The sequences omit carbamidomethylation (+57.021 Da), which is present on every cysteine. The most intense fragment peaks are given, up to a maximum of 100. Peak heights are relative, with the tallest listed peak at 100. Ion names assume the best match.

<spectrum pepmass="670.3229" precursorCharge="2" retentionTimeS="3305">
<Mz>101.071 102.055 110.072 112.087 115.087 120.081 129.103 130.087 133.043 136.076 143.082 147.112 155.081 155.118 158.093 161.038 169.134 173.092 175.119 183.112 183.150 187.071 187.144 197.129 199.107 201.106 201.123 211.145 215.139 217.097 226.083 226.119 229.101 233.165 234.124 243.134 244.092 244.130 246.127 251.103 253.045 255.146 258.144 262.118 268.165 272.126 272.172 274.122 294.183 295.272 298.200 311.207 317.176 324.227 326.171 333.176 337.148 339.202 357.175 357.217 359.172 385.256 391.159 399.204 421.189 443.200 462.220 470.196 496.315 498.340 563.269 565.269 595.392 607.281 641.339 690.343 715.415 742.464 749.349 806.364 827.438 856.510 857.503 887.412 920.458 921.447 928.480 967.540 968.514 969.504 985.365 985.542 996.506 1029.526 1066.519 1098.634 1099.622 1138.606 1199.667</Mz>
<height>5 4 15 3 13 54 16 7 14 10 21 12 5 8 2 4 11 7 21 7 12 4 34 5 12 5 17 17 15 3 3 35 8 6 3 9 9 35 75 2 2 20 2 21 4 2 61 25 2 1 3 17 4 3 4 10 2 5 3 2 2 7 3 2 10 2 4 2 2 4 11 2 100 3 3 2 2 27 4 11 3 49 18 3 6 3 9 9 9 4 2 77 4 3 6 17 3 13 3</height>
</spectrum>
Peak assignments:
147.112 y(1)
333.176 y(3)
462.220 y(4)
563.269 y(5)
749.349 y(6)
806.364 y(7)
1066.519 y(9)
274.122 b(2)
421.189 b(3)
129.103 y(1)-H2O
130.087 y(1)-NH3
258.144 y(2)-H2O
133.043 a(1)
246.127 a(2)
102.055 immonium E
120.081 immonium F
Peptide matches:
1) CLFLGWTEGEK, 99%
Formula: C61H90N14O18S | Monoisotopic mass: 1338.6278 Da | Bond coverage: 8 of 10 | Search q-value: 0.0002 | Precursor neutral mass: 1338.631 Da

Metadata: Recorded for this sample: organism: Treponema pedis; material: cell pellet. Proteolytic enzyme: trypsin. The mass spectrometer used for acquisition was Q Exactive.